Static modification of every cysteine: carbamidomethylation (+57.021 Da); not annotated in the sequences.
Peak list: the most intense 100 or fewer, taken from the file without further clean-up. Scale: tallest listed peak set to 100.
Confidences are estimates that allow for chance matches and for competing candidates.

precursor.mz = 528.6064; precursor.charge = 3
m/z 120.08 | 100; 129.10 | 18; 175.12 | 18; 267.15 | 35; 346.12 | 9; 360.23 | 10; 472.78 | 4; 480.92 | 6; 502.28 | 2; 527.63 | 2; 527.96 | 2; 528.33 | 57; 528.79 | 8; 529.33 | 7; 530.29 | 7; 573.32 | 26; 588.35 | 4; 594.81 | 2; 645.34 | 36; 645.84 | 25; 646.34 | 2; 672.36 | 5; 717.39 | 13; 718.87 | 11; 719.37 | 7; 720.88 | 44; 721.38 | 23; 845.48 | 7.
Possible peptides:
1. FFTEDVKEIDGKR - 99%
Molecular formula: C71H110N18O23 | Monoisotopic mass: 1582.7991 Da | Mass error: -1.1 ppm | Intensity explained: 59% | Backbone bonds with an ion: 10 of 12 | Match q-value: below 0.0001 | Source protein: Sugar ABC transporter, periplasmic sugar-binding protein (PP_2264, Q88KM6) | Residues: 233-245 | Protein's organism: Pseudomonas putida | Residues the ladder does not order: I9-D10, G11-K12
Labelled peaks: imm F = 120.08; y1 = 175.12; a2 = 267.15; int. TED = 346.12; y3 = 360.23; y8 2+ = 472.78; y9 2+ = 530.29; y5 = 588.35; y10 2+ = 594.81; y11 2+ = 645.34; y11 2+ isotope = 645.84; y11 2+ 2nd isotope = 646.34; y6 = 717.39; y12 2+ = 718.87; y12 2+ isotope = 719.37; y7 = 845.48

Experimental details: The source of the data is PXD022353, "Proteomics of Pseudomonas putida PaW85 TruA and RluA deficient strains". Sample source (organism): Pseudomonas putida KT2440. The sample: strain: PaW85 (KT2440 isogenic); material: whole cells; genotype: rluA deletion; medium: M9 glucose + casamino acids; time: mid-log phase. Peptides were produced with trypsin as the protease. The measurements were made on LTQ Orbitrap XL.